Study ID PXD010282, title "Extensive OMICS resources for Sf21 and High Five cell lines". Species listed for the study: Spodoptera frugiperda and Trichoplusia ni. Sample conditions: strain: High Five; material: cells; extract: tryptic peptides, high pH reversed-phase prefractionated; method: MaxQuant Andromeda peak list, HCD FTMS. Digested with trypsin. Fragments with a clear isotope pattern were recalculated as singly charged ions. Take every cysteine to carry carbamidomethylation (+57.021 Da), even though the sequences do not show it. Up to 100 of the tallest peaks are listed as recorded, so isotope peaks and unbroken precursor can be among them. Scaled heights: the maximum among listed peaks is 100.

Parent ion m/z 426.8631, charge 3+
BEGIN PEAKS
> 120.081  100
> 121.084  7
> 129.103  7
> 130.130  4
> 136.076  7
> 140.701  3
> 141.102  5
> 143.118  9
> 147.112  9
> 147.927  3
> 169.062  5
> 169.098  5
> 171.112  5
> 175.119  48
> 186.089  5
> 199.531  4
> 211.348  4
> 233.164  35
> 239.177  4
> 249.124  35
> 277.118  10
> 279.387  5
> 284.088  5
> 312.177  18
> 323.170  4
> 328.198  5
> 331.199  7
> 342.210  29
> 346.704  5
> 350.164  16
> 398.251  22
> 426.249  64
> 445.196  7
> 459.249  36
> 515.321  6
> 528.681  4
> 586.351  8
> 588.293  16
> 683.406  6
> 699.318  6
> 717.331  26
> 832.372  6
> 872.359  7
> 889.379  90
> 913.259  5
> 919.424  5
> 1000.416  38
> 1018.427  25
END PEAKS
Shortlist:
- IFEGDEEFHR, probability 0.99
Elemental formula: C57H79N15O19 | Precursor error: -0.2 ppm | Explained intensity: 67% | Taxon: Trichoplusia ni | Residues whose order the peaks leave open: I1-F2
Labelled peaks: 120.081 is imm(F), 121.084 is imm(F) 13C, 175.119 is y1, 233.164 is a2, 249.124 is int. FE-CO, 277.118 is int. FE, 312.177 is y2, 350.164 is y5-H2O++, 445.196 is y7++, 459.249 is y3, 588.293 is y4, 699.318 is y5-H2O, 717.331 is y5, 832.372 is y6, 872.359 is y7-NH3, 889.379 is y7, 1000.416 is y8-H2O, 1018.427 is y8